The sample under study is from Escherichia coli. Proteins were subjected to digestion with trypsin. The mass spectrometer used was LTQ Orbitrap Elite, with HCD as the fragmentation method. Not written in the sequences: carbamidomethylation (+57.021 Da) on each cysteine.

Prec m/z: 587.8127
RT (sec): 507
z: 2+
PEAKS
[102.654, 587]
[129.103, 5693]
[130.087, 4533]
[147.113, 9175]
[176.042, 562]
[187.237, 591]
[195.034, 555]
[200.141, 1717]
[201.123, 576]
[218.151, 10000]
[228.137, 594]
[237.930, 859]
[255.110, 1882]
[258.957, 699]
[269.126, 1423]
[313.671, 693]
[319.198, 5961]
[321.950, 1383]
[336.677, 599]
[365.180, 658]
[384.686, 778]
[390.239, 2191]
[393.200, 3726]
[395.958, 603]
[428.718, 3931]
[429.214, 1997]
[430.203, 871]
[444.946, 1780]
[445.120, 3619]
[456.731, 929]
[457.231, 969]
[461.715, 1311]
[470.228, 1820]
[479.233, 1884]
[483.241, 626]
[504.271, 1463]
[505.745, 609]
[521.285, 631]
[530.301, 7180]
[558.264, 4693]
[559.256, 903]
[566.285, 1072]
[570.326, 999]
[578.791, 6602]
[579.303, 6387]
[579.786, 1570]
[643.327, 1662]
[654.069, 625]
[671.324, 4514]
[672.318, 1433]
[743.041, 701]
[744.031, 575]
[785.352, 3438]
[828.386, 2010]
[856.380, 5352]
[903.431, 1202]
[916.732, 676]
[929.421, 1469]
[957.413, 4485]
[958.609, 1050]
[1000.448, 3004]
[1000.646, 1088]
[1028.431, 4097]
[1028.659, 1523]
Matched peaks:
  218.151 y2
  147.113 y1
  530.301 y10++
  579.303 precursor-NH3++
  319.198 y3
  129.103 y1-H2O
  558.264 b5
  130.087 y1-NH3
  428.718 b8++
  393.200 b7++
  390.239 y4
  429.214 b8++ iso1
  255.110 b2-NH3
  200.141 y2-H2O
  430.203 b4
  384.686 b7-NH3++
  228.137 internal LN
  201.123 y2-NH3
Top hit: DRSAQLNATAK (99%)
Elemental formula: C47H83N17O18
Calculated mass: 1173.6102 Da
Matched intensity: 49%
Protein match: 23S rRNA (guanosine-2'-O-)-methyltransferase RlmB (rlmB, P63179)
Organism: Escherichia coli
Order not shown by the fragments: R2-A4, L6-N7